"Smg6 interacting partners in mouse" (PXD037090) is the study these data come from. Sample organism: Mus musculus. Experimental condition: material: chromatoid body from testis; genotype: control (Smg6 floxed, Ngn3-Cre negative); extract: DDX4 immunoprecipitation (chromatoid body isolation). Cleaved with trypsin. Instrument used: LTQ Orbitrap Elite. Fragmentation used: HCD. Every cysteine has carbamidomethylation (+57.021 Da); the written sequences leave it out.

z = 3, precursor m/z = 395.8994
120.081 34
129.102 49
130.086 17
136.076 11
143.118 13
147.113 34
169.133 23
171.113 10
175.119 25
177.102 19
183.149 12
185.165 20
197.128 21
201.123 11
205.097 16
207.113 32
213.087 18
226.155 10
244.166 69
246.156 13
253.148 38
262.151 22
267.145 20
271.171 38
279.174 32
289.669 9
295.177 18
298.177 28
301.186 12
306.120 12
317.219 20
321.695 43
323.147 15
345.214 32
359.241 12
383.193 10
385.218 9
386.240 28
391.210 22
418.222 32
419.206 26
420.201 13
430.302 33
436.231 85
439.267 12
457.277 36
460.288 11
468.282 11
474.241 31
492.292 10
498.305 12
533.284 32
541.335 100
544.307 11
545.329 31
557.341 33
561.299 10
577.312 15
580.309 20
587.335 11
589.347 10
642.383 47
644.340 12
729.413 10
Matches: {"KGSLASPDLGLK": "99%"}
Molecular formula: C52H92N14O17; Theoretical neutral mass: 1184.6765 Da; Mass error: -0.1 ppm; Precursor neutral mass: 1184.676 Da; Residues the ladder does not order: K1-L4, G10-L11
Peak assignments: y1-H2O (129.10); y6 (642.38); y6++ (321.70); b5 (457.28); y1 (147.11); y4 (430.30); y5 (545.33); b4 (386.24); y3 (317.22); y1-NH3 (130.09); b5-H2O (439.27); b6 (544.31); int(PDLG) (383.19); y7 (729.41)